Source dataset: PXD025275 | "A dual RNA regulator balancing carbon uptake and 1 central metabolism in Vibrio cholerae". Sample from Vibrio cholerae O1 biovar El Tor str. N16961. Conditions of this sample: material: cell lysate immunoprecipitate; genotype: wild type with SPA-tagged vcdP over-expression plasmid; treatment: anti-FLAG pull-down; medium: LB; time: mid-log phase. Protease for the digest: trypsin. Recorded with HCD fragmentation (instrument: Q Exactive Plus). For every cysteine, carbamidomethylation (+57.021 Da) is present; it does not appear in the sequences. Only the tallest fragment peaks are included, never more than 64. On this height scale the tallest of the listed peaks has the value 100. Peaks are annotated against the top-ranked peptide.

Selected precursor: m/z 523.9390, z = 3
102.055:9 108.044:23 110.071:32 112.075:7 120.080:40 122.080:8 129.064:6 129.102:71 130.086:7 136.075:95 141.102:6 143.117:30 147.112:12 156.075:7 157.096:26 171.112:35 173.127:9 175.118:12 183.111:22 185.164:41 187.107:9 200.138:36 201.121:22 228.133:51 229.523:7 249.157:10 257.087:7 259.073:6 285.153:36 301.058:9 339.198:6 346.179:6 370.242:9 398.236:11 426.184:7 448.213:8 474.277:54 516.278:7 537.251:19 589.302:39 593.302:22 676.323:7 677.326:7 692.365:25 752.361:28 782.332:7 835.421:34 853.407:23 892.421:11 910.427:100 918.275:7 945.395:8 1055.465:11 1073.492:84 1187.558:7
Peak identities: 147.112: y1 +K, 474.277: y4 +GNR, 589.302: y5 +D, 752.361: y6 +Y, 853.407: y7 +T, 910.427: y8 +G, 1073.492: y9 +Y, 537.251: y9(2+), 157.096: b2 +VG, 130.086: y1-NH3, 892.421: y8-H2O, 129.102: a2, 143.117: int GL-CO, 171.112: int GL, 200.138: int LN-CO, 228.133: int LN, 285.153: int GLN, 398.236: int GLNL, 448.213: int NLYG, 136.075: Y immonium
Suggested sequence: VGLNLYGTYDGNRK
Posterior probability: 99%
PTMs: none | Calculated monoisotopic mass: 1568.7947 Da | Explained intensity: 63% | Bond coverage: 8 of 13 | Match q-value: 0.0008 | Protein match: Outer membrane protein OmpK (VC_2305, Q9KPR1) | Residues: 187-200 | Measured neutral mass: 1568.795 Da | Residues whose order the peaks leave open: V1-G2, L3-L5, G11-R13